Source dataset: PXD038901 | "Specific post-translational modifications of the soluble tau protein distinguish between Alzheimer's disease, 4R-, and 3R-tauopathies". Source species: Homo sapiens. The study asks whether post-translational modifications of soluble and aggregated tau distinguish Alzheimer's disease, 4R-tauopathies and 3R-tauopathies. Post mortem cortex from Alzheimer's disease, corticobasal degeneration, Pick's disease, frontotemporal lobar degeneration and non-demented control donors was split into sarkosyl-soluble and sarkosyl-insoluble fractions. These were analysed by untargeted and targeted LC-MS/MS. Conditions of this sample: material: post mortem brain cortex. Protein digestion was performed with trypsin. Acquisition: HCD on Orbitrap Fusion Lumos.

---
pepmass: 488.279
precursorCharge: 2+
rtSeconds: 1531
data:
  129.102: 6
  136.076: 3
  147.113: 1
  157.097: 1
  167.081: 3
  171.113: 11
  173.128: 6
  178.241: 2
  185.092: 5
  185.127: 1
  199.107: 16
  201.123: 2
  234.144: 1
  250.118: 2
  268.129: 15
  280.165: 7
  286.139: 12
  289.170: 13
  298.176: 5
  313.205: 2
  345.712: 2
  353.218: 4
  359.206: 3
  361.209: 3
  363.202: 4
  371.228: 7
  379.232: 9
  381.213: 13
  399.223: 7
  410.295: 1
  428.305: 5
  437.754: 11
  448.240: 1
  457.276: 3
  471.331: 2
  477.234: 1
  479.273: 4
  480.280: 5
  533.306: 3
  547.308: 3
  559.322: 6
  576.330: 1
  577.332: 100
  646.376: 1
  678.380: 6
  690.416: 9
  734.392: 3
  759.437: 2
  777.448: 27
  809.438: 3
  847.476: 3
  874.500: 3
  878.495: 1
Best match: DTLR[+10.0083]TPPR[+10.0083]
Posterior probability: 20%
Other possibilities: TPLDLAAFK (10%)
Measured neutral mass: 974.543 Da
Ion assignments, assuming the first: 185.127 -> y1, 371.228 -> y6-H2O++, 379.232 -> y3, 479.273 -> prec-H2O++, 480.280 -> y4